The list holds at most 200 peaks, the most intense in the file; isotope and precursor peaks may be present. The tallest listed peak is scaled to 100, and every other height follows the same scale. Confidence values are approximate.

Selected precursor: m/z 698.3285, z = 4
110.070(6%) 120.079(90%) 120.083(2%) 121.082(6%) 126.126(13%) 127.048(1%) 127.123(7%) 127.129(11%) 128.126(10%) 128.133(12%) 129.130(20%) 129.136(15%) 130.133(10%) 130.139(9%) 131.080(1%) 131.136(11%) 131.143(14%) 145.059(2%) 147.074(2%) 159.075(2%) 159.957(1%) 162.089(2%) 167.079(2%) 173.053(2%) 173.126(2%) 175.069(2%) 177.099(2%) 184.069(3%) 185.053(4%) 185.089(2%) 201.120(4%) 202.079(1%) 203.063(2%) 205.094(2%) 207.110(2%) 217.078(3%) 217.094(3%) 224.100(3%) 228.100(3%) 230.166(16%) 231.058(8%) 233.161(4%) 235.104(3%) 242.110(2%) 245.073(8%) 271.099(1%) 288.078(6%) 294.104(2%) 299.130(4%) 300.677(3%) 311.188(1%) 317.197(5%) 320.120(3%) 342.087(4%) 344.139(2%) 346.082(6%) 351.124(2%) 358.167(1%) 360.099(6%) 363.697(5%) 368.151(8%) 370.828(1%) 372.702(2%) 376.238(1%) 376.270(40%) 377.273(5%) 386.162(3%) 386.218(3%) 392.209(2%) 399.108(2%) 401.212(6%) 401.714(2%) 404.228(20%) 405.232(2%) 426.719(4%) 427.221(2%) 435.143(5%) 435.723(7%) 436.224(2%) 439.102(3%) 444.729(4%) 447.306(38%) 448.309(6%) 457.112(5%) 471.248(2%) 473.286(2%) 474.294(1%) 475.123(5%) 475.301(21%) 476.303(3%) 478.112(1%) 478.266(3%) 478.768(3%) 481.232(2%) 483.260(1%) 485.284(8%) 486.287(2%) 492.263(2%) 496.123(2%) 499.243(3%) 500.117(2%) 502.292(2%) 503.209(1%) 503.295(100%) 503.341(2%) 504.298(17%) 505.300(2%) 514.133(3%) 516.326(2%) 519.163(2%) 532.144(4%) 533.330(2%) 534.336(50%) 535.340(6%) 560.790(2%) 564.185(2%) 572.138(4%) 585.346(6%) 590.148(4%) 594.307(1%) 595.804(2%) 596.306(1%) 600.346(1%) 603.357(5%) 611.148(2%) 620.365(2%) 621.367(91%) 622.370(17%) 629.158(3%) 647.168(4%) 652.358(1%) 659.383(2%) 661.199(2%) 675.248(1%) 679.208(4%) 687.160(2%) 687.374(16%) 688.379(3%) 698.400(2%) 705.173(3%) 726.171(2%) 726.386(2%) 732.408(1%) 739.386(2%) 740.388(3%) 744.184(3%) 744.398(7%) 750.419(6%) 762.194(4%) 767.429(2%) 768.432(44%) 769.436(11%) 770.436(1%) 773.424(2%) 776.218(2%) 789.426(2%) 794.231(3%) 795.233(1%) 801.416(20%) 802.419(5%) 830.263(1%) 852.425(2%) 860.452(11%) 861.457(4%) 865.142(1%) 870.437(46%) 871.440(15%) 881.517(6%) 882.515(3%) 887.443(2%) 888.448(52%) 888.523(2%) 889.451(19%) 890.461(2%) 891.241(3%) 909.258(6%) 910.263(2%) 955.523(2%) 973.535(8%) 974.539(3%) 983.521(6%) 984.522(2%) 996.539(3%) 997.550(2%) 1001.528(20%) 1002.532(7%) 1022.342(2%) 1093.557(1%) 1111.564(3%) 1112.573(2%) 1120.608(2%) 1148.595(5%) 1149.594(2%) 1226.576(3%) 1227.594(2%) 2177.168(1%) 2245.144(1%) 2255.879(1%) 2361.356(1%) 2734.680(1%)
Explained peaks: 120.079 -> Imm-F | 121.082 -> Imm-F isotope | 126.126 -> tag reporter | 127.048 -> internal SG-H2O | 127.123 -> tag reporter | 127.129 -> tag reporter | 128.126 -> tag reporter | 128.133 -> tag reporter | 129.130 -> tag reporter | 129.136 -> tag reporter | 130.133 -> tag reporter | 130.139 -> tag reporter | 131.080 -> internal SA-CO | 131.136 -> tag reporter | 131.143 -> tag reporter | 145.059 -> internal SG | 147.074 -> internal SS-CO | 159.075 -> internal SA | 167.079 -> internal PS-H2O | 173.053 -> internal GD | 173.126 -> internal SL-CO | 175.069 -> internal SS | 177.099 -> internal FG-CO | 184.069 -> internal SGG-H2O | 185.089 -> internal PS | 201.120 -> internal SL | 202.079 -> internal SGG | 203.063 -> internal DD-CO | 205.094 -> internal FG | 207.110 -> internal FS-CO | 217.078 -> internal DE-CO | 217.094 -> internal FS-H2O | 224.100 -> internal PSG-H2O | 230.166 -> tag ion | 231.058 -> internal DD | 235.104 -> internal FS | 242.110 -> internal PSG | 245.073 -> internal DE | 288.078 -> internal GDD | 299.130 -> internal PSGG | 311.188 -> y4++ | 317.197 -> b1+ | 320.120 -> internal FGD | 342.087 -> internal DDE-H2O | 344.139 -> internal DDL | 346.082 -> internal DDD | 360.099 -> internal DDE | 376.270 -> y1+ | 377.273 -> y1+ isotope | 386.162 -> internal PSGGS | 386.218 -> b2-H2O+ | 404.228 -> b2+ | 405.232 -> b2+ isotope | 435.143 -> internal FGDD | 447.306 -> y2+ | 448.309 -> y2+ isotope | 475.123 -> internal DDED | 475.301 -> a3+ | 476.303 -> a3+ isotope | 485.284 -> b3-H2O+ | 486.287 -> b3-H2O+ isotope | 499.243 -> internal PSGGSL | 503.295 -> b3+ | 504.298 -> b3+ isotope | 505.300 -> b3+ 2nd isotope | 516.326 -> y3-H2O+ | 534.336 -> y3+ | 535.340 -> y3+ isotope | 600.346 -> b4+ | 603.357 -> y4-H2O+ | 621.367 -> y4+ | 622.370 -> y4+ isotope | 659.383 -> a5+ | 687.374 -> b5+ | 688.379 -> b5+ isotope | 726.386 -> b6-H2O+ | 744.398 -> b6+ | 750.419 -> y5-H2O+ | 768.432 -> y5+ | 769.436 -> y5+ isotope | 770.436 -> y5+ 2nd isotope | 773.424 -> a7+ | 801.416 -> b7+ | 802.419 -> b7+ isotope | 860.452 -> a8+ | 861.457 -> a8+ isotope | 870.437 -> b8-H2O+ | 871.440 -> b8-H2O+ isotope | 881.517 -> y6+ | 882.515 -> y6+ isotope | 888.448 -> b8+ | 889.451 -> b8+ isotope | 890.461 -> b8+ 2nd isotope | 973.535 -> a9+ | 974.539 -> a9+ isotope | 983.521 -> b9-H2O+ | 984.522 -> b9-H2O+ isotope | 996.539 -> y7+ | 997.550 -> y7+ isotope | 1001.528 -> b9+ | 1002.532 -> b9+ isotope | 1093.557 -> y8-H2O+ | 1111.564 -> y8+ | 1112.573 -> y8+ isotope | 1120.608 -> a10+ | 1148.595 -> b10+ | 1149.594 -> b10+ isotope
Matches: {"(tmt)-SSVPSGGSLFGDDEDDDLFSSAK(tmt)": 0.99}
Modified residues: a TMT 6/10/11-plex tag on the N-terminus and a TMT 6/10/11-plex tag on K23; Chemical formula: C114[13C]8H186N26[15N]2O46; Mass error: -15.6 ppm; Bond coverage: 18 of 22

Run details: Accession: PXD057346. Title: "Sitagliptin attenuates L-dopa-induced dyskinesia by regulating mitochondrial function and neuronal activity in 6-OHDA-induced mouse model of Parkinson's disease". The sample analysed here came from Mus musculus. Recorded for this sample: run type: fraction series; material: striatum; mixed conditions: vehicle + L-dopa and sitagliptin + L-dopa; fraction: fraction 11. Proteolysis: trypsin. Fragmentation: HCD; instrument: Orbitrap Exploris 240.